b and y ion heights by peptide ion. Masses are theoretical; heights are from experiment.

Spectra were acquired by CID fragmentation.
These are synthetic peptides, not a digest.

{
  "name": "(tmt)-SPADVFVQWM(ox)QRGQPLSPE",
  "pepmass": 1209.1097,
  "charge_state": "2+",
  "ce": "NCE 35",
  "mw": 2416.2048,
  "mzs": [485.292,542.282,600.319,699.387,846.456,874.443,883.463,938.472,945.524,986.999,1002.486,1011.522,1043.541,1073.583,1087.057,1135.583,1158.557,1259.662,1344.636,1406.698,1472.695,1534.756,1571.763,1690.857,1718.832,1747.879,1817.900,1875.937,1932.927],
  "intensities": [0.060,0.170,1.000,0.240,0.350,0.020,0.110,0.250,0.320,0.040,0.020,0.320,0.330,0.440,0.990,0.020,0.070,0.140,0.150,0.040,0.170,0.030,0.100,0.030,0.130,0.020,0.320,0.180,0.020],
  "label": ["b(3)","y(5)","b(4)","b(5)","b(6)","b(13)++","y(8)","b(14)++","b(7)","b(15)++","y(17)++","y(9)","b(16)++","b(8)","b(17)++","b(18)++","y(10)","b(9)","y(11)","b(10)","y(12)","b(11)","y(13)","b(12)","y(14)","b(13)","y(15)","b(14)","y(16)"]
}

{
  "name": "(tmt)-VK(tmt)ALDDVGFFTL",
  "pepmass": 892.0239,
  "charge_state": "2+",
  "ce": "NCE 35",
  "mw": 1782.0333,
  "mzs": [329.239,380.218,527.286,550.839,600.374,628.884,683.376,686.497,702.419,727.908,757.534,775.953,798.403,826.477,870.618,985.645,1026.514,1097.551,1100.672,1199.740,1256.761,1403.830,1454.809,1550.898],
  "intensities": [0.020,0.020,0.030,0.630,0.130,0.220,0.030,0.060,0.810,0.030,0.090,1.000,0.040,0.560,0.220,0.330,0.010,0.010,0.220,0.070,0.040,0.070,0.030,0.020],
  "label": ["b(1)","y(3)","y(4)","b(6)++","b(7)++","b(8)++","y(6)","b(2)","b(9)++","y(11)++","b(3)","b(10)++","y(7)","b(11)++","b(4)","b(5)","y(9)","y(10)","b(6)","b(7)","b(8)","b(9)","y(11)","b(10)"]
}

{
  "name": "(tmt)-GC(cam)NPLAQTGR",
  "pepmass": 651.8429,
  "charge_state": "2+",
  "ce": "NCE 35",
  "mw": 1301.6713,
  "mzs": [232.140,287.192,323.188,333.188,371.714,447.222,461.247,532.284,561.265,645.368,658.318,742.421,771.402,842.439,856.464,970.498,1016.494,1071.545,1128.567],
  "intensities": [0.030,0.090,0.010,0.080,0.040,0.170,0.090,0.220,1.000,0.040,0.100,0.750,0.640,0.620,0.230,0.370,0.150,0.090,0.170],
  "label": ["y(2)","b(1)","y(6)++","y(3)","y(7)++","b(2)","y(4)","y(5)","b(3)","y(6)","b(4)","y(7)","b(5)","b(6)","y(8)","b(7)","y(9)","b(8)","b(9)"]
}

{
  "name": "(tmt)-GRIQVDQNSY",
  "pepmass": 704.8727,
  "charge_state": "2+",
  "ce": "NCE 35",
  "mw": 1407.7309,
  "mzs": [269.113,383.156,392.256,443.293,449.769,511.215,513.798,556.377,561.781,570.820,614.336,684.435,783.504,898.531,1026.589,1140.632],
  "intensities": [0.020,0.010,0.020,0.020,1.000,0.050,0.080,0.050,0.030,0.230,0.160,0.030,0.040,0.250,0.030,0.020],
  "label": ["y(2)","y(3)","b(5)++","b(2)","b(6)++","y(4)","b(7)++","b(3)","y(9)++","b(8)++","b(9)++","b(4)","b(5)","b(6)","b(7)","b(8)"]
}

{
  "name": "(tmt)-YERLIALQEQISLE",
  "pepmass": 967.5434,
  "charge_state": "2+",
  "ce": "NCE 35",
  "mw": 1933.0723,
  "mzs": [348.177,393.234,461.261,522.276,544.837,589.319,608.866,673.388,678.377,718.362,737.417,771.430,791.461,793.959,837.475,846.420,894.017,904.545,959.504,975.582,1030.542,1088.667,1143.626,1216.725,1256.710,1345.768,1412.811,1473.826,1541.853,1586.910,1673.942],
  "intensities": [0.010,0.021,0.021,0.062,0.042,0.031,0.104,0.344,0.083,0.031,0.760,0.042,0.104,1.000,0.646,0.073,0.312,0.365,0.010,0.083,0.031,0.281,0.042,0.188,0.031,0.104,0.052,0.094,0.031,0.042,0.010],
  "label": ["y(3)","b(1)","y(4)","b(2)","b(7)++","y(5)","b(8)++","b(9)++","b(3)","y(6)","b(10)++","y(13)++","b(4)","b(11)++","b(12)++","y(7)","b(13)++","b(5)","y(8)","b(6)","y(9)","b(7)","y(10)","b(8)","y(11)","b(9)","y(12)","b(10)","y(13)","b(11)","b(12)"]
}

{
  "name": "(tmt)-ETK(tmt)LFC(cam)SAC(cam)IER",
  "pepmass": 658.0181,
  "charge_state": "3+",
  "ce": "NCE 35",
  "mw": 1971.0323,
  "mzs": [304.162,359.213,409.263,417.246,460.260,465.805,539.339,577.276,578.268,619.354,648.313,662.870,698.389,735.345,756.897,778.404,807.421,834.946,895.376,899.468,930.602,1042.444,1077.671,1155.529,1395.771],
  "intensities": [0.020,0.100,0.180,0.020,0.030,0.300,0.430,0.040,0.010,0.280,0.110,0.060,0.300,0.120,0.070,0.430,0.340,0.270,0.180,1.000,0.020,0.130,0.010,0.060,0.010],
  "label": ["y(2)","b(1)","b(3)++","y(3)","b(2)","b(4)++","b(5)++","y(4)","y(9)++","b(6)++","y(5)","b(7)++","b(8)++","y(6)","y(10)++","b(9)++","y(11)++","b(10)++","y(7)","b(11)++","b(4)","y(8)","b(5)","y(9)","b(8)"]
}

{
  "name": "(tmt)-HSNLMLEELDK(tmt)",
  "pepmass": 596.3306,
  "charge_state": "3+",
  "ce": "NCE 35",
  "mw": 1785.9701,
  "mzs": [246.155,284.656,302.697,341.198,367.229,376.276,406.718,431.740,454.261,463.260,488.282,491.303,527.781,568.304,604.387,610.344,648.845,667.365,681.388,706.358,733.429,812.429,862.472,925.513,975.556,1054.555,1183.598],
  "intensities": [0.010,0.010,0.020,0.100,0.020,0.330,0.220,0.030,0.030,0.320,0.080,0.870,0.580,0.210,0.260,0.010,1.000,0.010,0.120,0.540,0.150,0.300,0.100,0.140,0.020,0.030,0.010],
  "label": ["y(2)++","b(3)++","y(3)++","b(4)++","b(1)","y(1)","b(5)++","y(5)++","b(2)","b(6)++","y(6)++","y(2)","b(7)++","b(3)","y(3)","y(8)++","b(9)++","y(9)++","b(4)","b(10)++","y(4)","b(5)","y(5)","b(6)","y(6)","b(7)","b(8)"]
}

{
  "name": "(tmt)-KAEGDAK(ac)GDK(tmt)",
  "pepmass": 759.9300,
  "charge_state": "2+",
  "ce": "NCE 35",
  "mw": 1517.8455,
  "mzs": [358.265,376.276,401.219,429.302,486.272,491.303,514.782,545.783,548.324,558.345,572.296,615.366,718.430,730.393,789.467,801.430,904.494,961.515,971.536,1028.557,1090.558,1143.584,1161.595],
  "intensities": [0.040,0.790,0.010,0.170,0.010,0.030,0.040,0.020,0.210,0.210,0.060,0.040,0.150,0.990,1.000,0.060,0.030,0.240,0.140,0.030,0.080,0.790,0.120],
  "label": ["b(1)","y(1)","b(6)++","b(2)","b(7)++","y(2)","b(8)++","y(8)++","y(3)","b(3)","b(9)++","b(4)","y(4)","b(5)","y(5)","b(6)","y(6)","y(7)","b(7)","b(8)","y(8)","b(9)","y(9)"]
}

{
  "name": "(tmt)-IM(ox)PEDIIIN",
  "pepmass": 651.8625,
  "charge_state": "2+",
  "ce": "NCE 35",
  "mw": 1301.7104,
  "mzs": [246.145,359.229,472.313,490.290,587.342,813.435,831.412,944.496,1057.580,1170.664],
  "intensities": [0.364,0.136,0.182,0.091,1.000,0.045,0.182,0.364,0.863,0.091],
  "label": ["y(2)","y(3)","y(4)","b(2)","b(3)","y(7)","b(5)","b(6)","b(7)","b(8)"]
}